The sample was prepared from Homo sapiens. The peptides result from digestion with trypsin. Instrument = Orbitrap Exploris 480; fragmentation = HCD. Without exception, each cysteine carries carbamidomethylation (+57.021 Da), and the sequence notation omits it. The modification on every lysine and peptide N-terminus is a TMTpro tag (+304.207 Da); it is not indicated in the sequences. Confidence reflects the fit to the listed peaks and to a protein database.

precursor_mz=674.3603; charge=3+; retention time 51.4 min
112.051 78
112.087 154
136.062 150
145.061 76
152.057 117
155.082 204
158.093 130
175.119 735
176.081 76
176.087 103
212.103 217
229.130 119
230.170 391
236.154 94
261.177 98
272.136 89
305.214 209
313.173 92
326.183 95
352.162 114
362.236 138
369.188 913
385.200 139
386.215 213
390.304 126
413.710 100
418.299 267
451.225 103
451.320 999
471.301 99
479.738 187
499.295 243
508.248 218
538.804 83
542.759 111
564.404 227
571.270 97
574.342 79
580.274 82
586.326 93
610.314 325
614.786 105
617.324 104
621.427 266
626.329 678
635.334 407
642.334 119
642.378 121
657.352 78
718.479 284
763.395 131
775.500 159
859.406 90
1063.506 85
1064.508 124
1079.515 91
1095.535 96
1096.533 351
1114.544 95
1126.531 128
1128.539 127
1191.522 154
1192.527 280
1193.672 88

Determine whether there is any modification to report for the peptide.
Nope.

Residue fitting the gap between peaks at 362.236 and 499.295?
The gap equals 137.059 and corresponds to histidine (H), which has a residue mass of 137.059.

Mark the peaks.
451.320 y1 +K; 564.404 y2 +I; 621.427 y3 +G; 718.479 y4 +P; 775.500 y5 +G; 362.236 b1 +G; 499.295 b2 +H; 586.326 b3 +S; 451.225 b8++; 479.738 b9++ +G; 508.248 b10++ +G; 580.274 b12++ +SG; 313.173 b4-H2O++; 385.200 b6-H2O++; 413.710 b7-H2O++; 542.759 b11-H2O++; 571.270 b12-H2O++; 614.786 b13-H2O++; 471.301 a2; 212.103 internal GPG; 305.214 whole tag

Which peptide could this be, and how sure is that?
{"GHSGGSGGGGSGSGPGIK": "confident, 99%"}

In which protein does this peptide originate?
Fibronectin type III domain-containing protein 3B (FNDC3B, Q53EP0), residues 228 to 245.